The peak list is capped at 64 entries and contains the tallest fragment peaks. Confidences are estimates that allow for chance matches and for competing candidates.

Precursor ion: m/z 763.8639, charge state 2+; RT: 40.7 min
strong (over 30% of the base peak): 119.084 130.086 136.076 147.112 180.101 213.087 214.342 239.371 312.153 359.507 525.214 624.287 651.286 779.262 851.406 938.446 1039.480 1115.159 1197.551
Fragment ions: 147.112: y1+ +K, 525.214: y4+ +C[Carbamidomethyl]MS, 624.287: y5+ +V, 851.406: y7+ +NI, 938.446: y8+ +S, 1039.480: y9+ +T, 1197.551: y11+ +SA, 130.086: y1-NH3+, 213.087: b2-H2O+, 312.153: b3-H2O+
Match: ETVSATSNIVC[Carbamidomethyl]MSK [confident]
Formula: C61H107N17O24S2; Cleavages seen: 7 of 13; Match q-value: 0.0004; Neutral mass: 1525.713 Da

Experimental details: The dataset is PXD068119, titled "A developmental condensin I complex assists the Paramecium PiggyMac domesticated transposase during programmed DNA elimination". Sample organism: Paramecium tetraurelia. The proteins had been digested by trypsin. The spectra were recorded on timsTOF Pro 2.